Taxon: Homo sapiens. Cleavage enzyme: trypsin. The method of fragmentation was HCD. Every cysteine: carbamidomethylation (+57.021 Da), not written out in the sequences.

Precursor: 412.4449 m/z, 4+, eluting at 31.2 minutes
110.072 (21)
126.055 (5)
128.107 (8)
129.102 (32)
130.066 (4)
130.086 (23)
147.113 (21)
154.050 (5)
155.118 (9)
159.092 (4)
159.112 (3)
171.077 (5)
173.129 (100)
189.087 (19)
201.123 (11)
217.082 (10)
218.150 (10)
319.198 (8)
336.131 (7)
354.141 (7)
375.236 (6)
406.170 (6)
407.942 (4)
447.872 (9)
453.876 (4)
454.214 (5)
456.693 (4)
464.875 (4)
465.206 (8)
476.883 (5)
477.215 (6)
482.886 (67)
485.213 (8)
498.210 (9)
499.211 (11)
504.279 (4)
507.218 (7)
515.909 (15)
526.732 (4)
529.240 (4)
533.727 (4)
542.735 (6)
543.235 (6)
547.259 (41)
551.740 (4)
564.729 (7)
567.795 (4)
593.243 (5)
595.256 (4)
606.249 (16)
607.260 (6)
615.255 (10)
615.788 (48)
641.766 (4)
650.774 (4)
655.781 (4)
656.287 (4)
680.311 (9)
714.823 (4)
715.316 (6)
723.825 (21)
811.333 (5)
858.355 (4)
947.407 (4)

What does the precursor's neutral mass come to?
From (m/z − 1.00728) × 4 we get 1645.750 Da.

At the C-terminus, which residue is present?
K, that is, lysine.

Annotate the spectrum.
147.113 -> y1+ +K, 218.150 -> y2+ +A, 319.198 -> y3+ +T, 547.259 -> y9++, 615.788 -> y10++ +H, 680.311 -> y11++ +E, 453.876 -> y11+++, 723.825 -> y12++ +S, 482.886 -> y12+++, 515.909 -> y13+++ +V, 201.123 -> b2+ +TV, 715.316 -> b12++, 477.215 -> b12+++, 129.102 -> y1-H2O+, 130.086 -> y1-NH3+, 714.823 -> y12-H2O++, 655.781 -> b11-H2O++, 173.129 -> a2+, 407.942 -> precursor-H2O++++, 189.087 -> SE-CO internal, 217.082 -> SE internal, 336.131 -> SEH-H2O internal, 354.141 -> SEH internal, 110.072 -> Imm-H, 159.092 -> Imm-W, 454.214 -> y11+++ isotope, 656.287 -> b11-H2O++ isotope

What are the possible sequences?
TVSEHGERDWMTAK
ID confidence: confident

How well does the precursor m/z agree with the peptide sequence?
Compared with the calculated m/z (412.4452), the error amounts to -0.8 ppm.

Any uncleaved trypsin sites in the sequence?
1 missed, following R8.